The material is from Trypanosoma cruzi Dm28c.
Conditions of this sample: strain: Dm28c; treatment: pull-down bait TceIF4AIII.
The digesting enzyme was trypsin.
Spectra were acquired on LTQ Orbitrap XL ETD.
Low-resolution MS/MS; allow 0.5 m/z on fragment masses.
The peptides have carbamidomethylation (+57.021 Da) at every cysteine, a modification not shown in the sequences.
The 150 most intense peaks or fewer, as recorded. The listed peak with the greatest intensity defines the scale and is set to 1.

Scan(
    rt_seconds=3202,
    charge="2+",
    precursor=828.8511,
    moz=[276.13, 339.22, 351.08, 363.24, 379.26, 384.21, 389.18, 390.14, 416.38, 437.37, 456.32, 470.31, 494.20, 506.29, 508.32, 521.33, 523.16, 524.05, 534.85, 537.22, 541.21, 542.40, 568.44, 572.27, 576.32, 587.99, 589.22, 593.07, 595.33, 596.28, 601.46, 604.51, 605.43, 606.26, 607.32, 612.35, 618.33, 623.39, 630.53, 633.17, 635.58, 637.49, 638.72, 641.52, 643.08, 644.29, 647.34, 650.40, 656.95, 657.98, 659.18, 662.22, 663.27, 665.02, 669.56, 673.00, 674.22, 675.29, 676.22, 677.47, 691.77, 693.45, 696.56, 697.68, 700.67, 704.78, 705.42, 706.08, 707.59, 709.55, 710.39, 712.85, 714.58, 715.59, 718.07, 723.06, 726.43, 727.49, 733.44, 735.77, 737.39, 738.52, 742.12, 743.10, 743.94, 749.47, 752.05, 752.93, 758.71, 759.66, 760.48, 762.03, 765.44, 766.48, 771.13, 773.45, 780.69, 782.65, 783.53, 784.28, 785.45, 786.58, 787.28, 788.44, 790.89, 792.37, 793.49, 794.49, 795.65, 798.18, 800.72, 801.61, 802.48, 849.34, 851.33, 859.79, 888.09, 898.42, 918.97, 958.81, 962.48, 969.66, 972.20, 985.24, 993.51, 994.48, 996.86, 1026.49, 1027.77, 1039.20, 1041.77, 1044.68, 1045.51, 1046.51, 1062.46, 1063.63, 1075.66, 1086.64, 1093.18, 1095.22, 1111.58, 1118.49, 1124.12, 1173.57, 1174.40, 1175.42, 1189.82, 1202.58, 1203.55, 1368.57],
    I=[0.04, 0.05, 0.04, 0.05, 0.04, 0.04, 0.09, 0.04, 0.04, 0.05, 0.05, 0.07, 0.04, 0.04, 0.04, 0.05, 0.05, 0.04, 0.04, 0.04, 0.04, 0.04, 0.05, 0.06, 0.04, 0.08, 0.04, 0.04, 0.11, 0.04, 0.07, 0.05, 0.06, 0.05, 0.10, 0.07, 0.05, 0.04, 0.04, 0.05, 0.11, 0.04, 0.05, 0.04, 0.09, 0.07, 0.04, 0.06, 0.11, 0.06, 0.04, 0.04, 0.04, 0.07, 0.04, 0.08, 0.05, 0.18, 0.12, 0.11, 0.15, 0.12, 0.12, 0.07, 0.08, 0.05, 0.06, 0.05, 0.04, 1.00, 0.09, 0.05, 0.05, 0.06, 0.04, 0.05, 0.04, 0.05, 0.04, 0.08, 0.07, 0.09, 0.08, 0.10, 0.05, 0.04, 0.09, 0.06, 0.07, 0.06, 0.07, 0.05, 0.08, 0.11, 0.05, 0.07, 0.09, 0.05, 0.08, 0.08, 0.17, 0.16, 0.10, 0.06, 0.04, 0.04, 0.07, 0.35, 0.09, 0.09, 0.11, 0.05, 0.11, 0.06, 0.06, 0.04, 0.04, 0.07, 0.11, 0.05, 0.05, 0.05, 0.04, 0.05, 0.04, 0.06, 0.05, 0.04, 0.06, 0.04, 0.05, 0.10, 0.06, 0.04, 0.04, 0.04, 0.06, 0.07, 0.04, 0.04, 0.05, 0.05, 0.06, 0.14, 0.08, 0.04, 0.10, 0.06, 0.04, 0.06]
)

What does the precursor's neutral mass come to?
A neutral mass of 1655.688 Da follows from (m/z − 1.00728) × 2.

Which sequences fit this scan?
(pyro)-QQPFGAM(ox)DSTSAFDR (0.99)

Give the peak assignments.
437.37: y3, 456.32: a4, 508.32: y4, 541.21: b5, 595.33: y5 or b6-NH3, 612.35: b6, 696.56: y6, 709.55: y13^2, 765.44: y7-H2O, 766.48: y7-NH3, 783.53: y7, 898.42: y8, 1062.46: b10, 1173.57: y11, 1174.40: y11 iso1, 1202.58: b12-H2O